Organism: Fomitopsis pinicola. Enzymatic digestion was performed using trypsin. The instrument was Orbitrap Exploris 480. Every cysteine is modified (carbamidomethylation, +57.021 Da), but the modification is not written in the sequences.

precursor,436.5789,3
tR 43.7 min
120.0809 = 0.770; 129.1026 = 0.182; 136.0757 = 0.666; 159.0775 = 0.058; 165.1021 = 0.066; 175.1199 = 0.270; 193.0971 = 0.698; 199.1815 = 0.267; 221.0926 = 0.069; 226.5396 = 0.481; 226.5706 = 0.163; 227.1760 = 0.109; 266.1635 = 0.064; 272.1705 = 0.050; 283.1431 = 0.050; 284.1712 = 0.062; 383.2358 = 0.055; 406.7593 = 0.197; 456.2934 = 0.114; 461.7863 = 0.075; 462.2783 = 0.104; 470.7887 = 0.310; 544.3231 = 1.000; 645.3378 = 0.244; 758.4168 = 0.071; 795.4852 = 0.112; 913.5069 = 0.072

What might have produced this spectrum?
GYFQSIRPAIR
Certainty: secure

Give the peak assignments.
120.0809: imm F
136.0757: imm Y
175.1199: y_1
193.0971: a_2
221.0926: b_2
406.7593: y_7^2+
456.2934: y_4
461.7863: y_8-H2O^2+
462.2783: y_8-NH3^2+
470.7887: y_8^2+
544.3231: y_9^2+
795.4852: y_7-NH3

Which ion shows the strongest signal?
What appears at m/z 544.3231 is y_9^2+, namely the last 9 residues (FQSIRPAIR), charge 2+.

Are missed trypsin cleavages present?
The peptide contains none.